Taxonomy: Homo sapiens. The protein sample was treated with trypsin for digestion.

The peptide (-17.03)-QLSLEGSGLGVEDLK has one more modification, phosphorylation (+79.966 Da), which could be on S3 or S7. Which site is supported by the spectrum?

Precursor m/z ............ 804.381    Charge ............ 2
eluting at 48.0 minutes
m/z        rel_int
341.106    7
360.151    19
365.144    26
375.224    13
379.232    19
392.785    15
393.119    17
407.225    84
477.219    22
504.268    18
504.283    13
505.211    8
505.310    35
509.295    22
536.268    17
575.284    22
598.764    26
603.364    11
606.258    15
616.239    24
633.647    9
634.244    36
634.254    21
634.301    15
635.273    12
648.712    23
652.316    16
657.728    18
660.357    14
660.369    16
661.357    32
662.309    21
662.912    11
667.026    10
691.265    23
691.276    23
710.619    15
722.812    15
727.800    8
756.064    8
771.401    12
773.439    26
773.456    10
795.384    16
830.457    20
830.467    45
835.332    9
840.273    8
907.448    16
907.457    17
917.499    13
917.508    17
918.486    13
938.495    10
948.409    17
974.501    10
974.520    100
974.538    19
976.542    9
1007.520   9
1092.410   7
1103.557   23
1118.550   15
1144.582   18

A fit to b5 at 634.244, y10 at 974.520 and y11 at 1103.557 is obtained with S3 and not with S7. The site is S3: (-17.03)-QLS(+79.97)LEGSGLGVEDLK.

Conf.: confident
Annotated peaks:
375.224 y3
504.268 y4
660.357 y6
773.439 y7
830.457 y8
917.499 y9
974.520 y10
1103.557 y11
505.211 b4
634.244 b5
691.265 b6
835.332 b8
948.409 b9
407.225 b4-H3PO4
536.268 b5-H3PO4
616.239 b5-H2O
907.448 b10-H3PO4
606.258 a5
795.384 precursor-H2O^2